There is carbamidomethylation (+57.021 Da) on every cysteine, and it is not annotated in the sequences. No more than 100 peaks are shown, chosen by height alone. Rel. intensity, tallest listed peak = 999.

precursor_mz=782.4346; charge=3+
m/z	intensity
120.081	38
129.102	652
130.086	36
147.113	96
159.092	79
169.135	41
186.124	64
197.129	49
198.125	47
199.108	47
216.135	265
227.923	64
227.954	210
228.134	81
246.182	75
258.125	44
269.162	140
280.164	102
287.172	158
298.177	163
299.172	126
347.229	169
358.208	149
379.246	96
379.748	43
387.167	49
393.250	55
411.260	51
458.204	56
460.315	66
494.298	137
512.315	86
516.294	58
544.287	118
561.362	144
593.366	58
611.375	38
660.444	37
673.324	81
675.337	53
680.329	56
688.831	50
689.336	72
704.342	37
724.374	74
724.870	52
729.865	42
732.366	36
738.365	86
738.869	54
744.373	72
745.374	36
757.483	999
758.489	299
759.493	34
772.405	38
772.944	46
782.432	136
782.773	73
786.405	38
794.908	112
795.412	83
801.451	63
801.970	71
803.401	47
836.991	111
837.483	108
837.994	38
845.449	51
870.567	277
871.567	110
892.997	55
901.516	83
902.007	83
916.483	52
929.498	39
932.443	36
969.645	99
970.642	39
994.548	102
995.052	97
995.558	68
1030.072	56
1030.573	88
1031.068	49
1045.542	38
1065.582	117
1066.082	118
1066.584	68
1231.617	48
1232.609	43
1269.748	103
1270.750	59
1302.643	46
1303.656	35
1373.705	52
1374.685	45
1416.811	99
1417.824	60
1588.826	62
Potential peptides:
1. SKAAWEAGKFGNEVIPVTITVK: 0.99
Mods: none
Formula: C108H173N27O31
Precursor mass error: +1.2 ppm
Share of listed intensity explained: 80%
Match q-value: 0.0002
Neutral mass: 2344.282 Da
Interpreted peaks:
- y7, 757.483
- y1-H2O, 129.102
- y7 iso1, 758.489
- y8, 870.567
- b2, 216.135
- y3, 347.229
- internal PVT, 298.177
- b3, 287.172
- b4, 358.208
- y5, 561.362
- b3-H2O, 269.162
- parent^3, 782.432
- y20^2 iso1, 1066.082
- b5, 544.287
- y20^2, 1065.582
- b15^2, 794.908
- y16^2, 836.991
- y8 iso1, 871.567
- y12, 1269.748
- internal PVT-H2O, 280.164
- y18^2, 994.548
- y9, 969.645
- y13, 1416.811
- y18^2 iso1, 995.052
- y7^2, 379.246
- y1, 147.113
- y19^2 iso1, 1030.573
- b14^2, 738.365
- y17^2, 901.516
- b15^2 iso1, 795.412
- b6, 673.324
- imm(W), 159.092
- y2, 246.182
- parent^3 iso1, 782.773
- b7, 744.373
- b13^2 iso1, 689.336
- y18^2 iso2, 995.558
- y20^2 iso2, 1066.584
- y4, 460.315
- internal GK, 186.124
- y15^2, 801.451
- b15, 1588.826
- y13 iso1, 1417.824
- y12 iso1, 1270.750
- a5, 516.294
- b13-NH3^2, 680.329
- internal AAWE, 458.204
- y19^2, 1030.072
- y17-NH3^2, 892.997
- b14^2 iso1, 738.869
- internal IPVT, 411.260
- b13^2, 688.831
- y19^2 iso2, 1031.068
- internal AWE, 387.167
- internal PV, 197.129
- b2-NH3, 199.108
- b2-H2O, 198.125
- y14^2, 772.944
- internal AW, 258.125
- y7^2 iso1, 379.748
- b14-NH3^2, 729.865
- internal PV-CO, 169.135
- y9 iso1, 970.642
- b9, 929.498
- b15-NH3^2, 786.405
- internal PVTITV, 611.375
- imm(F), 120.081
- y1-NH3, 130.086
- b7 iso1, 745.374
- y7 iso2, 759.493

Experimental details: Species listed for the study: Mus musculus and Heterocephalus glaber. Experimental condition: extract: in-gel tryptic digest. The proteins had been digested by trypsin. Acquisition: HCD on Orbitrap Exploris 480.